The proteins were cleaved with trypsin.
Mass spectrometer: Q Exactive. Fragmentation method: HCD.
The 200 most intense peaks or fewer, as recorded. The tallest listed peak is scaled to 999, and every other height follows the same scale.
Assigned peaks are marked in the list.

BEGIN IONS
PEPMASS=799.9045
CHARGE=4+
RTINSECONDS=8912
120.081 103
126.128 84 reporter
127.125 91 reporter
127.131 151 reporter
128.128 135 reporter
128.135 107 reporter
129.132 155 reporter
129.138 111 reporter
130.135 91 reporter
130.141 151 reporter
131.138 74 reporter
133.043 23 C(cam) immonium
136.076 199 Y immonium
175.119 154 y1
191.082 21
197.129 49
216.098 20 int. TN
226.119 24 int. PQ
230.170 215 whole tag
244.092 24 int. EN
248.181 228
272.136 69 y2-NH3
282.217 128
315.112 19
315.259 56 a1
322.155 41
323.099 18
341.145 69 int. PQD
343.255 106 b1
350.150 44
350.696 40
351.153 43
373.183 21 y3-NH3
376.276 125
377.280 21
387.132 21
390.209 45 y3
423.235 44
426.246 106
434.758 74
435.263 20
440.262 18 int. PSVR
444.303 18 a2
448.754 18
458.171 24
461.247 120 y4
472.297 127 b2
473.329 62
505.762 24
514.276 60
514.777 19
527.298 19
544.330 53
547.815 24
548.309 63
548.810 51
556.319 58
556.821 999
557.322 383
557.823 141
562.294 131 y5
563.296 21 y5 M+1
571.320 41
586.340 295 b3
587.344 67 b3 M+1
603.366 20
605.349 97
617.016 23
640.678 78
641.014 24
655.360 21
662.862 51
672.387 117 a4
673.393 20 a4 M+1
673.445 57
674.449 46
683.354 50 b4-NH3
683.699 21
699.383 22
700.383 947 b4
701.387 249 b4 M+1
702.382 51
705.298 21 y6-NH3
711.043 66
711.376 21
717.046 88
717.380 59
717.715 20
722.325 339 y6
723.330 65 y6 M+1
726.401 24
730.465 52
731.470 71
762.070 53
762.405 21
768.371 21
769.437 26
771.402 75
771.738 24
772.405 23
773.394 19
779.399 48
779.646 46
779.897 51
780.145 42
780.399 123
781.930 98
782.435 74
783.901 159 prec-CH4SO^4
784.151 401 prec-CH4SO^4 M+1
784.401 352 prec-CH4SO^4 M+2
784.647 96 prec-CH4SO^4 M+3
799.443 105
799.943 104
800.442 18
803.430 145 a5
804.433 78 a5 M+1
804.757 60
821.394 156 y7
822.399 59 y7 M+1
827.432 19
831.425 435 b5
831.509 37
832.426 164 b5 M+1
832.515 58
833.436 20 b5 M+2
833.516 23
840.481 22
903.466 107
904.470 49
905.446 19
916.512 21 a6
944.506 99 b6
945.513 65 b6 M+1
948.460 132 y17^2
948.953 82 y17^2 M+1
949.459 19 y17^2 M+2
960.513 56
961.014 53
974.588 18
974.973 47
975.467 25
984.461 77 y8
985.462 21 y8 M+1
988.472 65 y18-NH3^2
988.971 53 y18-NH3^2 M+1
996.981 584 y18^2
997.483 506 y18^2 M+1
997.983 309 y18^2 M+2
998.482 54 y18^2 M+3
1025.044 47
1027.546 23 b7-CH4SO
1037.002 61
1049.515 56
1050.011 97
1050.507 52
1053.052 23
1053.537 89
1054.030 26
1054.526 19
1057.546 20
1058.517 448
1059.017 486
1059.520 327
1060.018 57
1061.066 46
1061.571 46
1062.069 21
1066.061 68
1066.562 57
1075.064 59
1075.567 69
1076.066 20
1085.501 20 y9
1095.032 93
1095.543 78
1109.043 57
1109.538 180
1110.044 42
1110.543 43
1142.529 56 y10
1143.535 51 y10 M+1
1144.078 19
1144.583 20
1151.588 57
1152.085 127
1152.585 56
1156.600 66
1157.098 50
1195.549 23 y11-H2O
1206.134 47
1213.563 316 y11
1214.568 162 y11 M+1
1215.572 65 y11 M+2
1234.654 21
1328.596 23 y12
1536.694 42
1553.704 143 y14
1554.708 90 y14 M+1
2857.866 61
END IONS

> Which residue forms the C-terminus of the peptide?
Arginine (R)

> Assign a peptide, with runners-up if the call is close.
[+229.1629]-LENNMLM[+15.9949]LPSVRPQDAGTYVC[+57.0215]TATNR (90%)

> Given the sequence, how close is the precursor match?
Calc. m/z 799.8992, error +6.6 ppm.